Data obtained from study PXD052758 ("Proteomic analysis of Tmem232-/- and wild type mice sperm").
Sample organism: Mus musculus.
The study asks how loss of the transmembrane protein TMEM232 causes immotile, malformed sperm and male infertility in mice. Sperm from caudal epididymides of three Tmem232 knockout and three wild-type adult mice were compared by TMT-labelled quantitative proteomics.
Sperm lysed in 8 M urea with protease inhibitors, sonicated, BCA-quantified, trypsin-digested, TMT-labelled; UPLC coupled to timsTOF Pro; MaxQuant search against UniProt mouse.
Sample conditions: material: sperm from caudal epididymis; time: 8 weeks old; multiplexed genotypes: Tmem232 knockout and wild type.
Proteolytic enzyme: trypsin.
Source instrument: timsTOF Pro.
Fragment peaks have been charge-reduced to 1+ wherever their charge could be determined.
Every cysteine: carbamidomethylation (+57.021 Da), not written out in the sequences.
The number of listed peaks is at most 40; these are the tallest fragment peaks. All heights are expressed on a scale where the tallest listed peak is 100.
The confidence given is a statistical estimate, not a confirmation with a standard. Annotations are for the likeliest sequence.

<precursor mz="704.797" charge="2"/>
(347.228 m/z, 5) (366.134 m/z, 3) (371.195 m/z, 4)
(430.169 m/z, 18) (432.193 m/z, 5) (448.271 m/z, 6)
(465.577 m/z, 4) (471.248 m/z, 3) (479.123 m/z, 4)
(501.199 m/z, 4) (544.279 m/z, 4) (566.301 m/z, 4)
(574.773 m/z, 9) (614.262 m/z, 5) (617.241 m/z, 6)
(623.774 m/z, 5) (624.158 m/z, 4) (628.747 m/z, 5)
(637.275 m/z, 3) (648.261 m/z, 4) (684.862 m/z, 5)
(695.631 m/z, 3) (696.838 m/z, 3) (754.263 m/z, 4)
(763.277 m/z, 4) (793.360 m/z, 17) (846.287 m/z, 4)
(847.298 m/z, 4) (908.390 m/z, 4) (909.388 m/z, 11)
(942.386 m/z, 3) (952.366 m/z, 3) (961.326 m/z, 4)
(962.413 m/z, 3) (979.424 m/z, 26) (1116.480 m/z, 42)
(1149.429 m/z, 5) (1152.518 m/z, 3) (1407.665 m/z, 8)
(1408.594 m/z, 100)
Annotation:
y3+ 347.23
y4+ 448.27
y7+ 793.36
y8+ 908.39
y9+ 979.42
y10+ 1116.48
b3+ 430.17
b6++ 366.13
b7+ 846.29
b8+ 961.33
y9-NH3+ 962.41
y11-H2O++ 614.26
ID: YEHAN[+0.9840]DDDTSLK (very high)
Modifications: deamidation on N5; Molecular formula: C58H85N15O26; Explained intensity: 38%; Backbone bonds with an ion: 8 of 11; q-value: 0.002; Source protein: Pyridoxal-dependent decarboxylase domain-containing protein 1 (Pdxdc1, Q99K01); Position in protein: 525-536; Taxon: Mus musculus; Neutral mass: 1407.579 Da; Residues whose order the peaks leave open: Y1-E2, S10-K12